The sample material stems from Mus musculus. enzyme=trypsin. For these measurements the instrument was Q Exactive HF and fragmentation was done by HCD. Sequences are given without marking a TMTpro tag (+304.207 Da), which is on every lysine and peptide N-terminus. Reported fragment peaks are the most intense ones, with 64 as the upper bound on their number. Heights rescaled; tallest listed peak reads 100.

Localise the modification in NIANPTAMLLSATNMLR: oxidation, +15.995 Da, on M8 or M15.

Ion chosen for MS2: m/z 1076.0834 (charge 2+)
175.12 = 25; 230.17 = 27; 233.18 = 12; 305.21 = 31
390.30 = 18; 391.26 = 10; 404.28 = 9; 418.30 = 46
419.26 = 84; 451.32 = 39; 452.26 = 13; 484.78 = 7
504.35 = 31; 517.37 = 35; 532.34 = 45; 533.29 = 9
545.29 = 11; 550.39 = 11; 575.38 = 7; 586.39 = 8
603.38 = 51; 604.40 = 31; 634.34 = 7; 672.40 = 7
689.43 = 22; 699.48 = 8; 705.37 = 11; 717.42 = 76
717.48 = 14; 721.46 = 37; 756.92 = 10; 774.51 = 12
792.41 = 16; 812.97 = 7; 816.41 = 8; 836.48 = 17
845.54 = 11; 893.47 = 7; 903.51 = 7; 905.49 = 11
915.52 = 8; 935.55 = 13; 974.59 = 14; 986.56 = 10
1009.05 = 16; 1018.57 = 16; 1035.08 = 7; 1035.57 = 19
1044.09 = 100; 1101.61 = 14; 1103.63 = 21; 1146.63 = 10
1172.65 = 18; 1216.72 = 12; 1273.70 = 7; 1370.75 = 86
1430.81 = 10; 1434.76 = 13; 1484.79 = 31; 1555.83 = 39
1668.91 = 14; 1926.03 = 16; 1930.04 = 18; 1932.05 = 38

Site: M8. Peptide: NIANPTAM(+15.99)LLSATNMLR. What is seen for y7 at 792.41, y8 at 905.49 and y9 at 1018.57 fits M8 and does not fit M15.

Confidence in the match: 0.99
Identified fragments: 175.12 y1; 305.21 tag ion; 391.26 a1; 419.26 b1; 504.35 a2; 532.34 b2; 533.29 y4; 575.38 a3; 603.38 b3; 634.34 y5; 689.43 a4; 705.37 y6; 717.42 b4; 792.41 y7; 905.49 y8; 915.52 b6; 986.56 b7; 1018.57 y9; 1044.09 precursor-CH4SO^2; 1101.61 y10-CH4SO; 1172.65 y11-CH4SO; 1273.70 y12-CH4SO; 1370.75 y13-CH4SO; 1434.76 y13; 1484.79 y14-CH4SO; 1555.83 y15-CH4SO; 1668.91 y16-CH4SO